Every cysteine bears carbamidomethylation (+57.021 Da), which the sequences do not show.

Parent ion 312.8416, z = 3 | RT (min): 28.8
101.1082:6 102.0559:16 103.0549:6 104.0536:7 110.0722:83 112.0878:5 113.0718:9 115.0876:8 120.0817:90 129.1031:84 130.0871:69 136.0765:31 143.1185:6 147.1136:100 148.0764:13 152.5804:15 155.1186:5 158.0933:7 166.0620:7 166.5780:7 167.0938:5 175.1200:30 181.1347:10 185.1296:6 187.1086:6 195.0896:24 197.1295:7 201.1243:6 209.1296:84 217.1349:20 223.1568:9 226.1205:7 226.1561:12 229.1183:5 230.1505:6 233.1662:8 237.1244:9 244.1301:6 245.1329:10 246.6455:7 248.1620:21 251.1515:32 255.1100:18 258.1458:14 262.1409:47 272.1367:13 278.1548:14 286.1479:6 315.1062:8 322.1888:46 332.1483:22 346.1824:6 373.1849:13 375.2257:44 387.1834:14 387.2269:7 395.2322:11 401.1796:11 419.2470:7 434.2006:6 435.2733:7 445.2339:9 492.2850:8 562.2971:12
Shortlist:
- HGHLPFTK (confident)
Formula: C44H65N13O10; Theoretical neutral mass: 935.4977 Da; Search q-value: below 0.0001; Protein match: High-affinity iron permease (FTR1, A0A1D8PFV0); Stretches of unproven order: H1-G2
Fragment matches: y1 = 147.1136, immonium F = 120.0817, y1-18 = 129.1031, immonium H = 110.0722, y1-17 = 130.0871, b2 = 195.0896, b3 = 332.1483, y2 = 248.1620, y3 = 395.2322, b4 = 445.2339, y4 = 492.2850, b3^2 = 166.5780, y4^2 = 246.6455, y2-18 = 230.1505, immonium K = 101.1082, a2 = 167.0938

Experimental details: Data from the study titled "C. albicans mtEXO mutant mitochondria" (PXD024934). In terms of species, the sample is from Candida albicans. Experimental condition: material: isolated mitochondria; extract: FASP trypsin digest. Proteins were subjected to digestion with trypsin. Fragment spectra were generated by HCD and measured on LTQ Orbitrap Elite.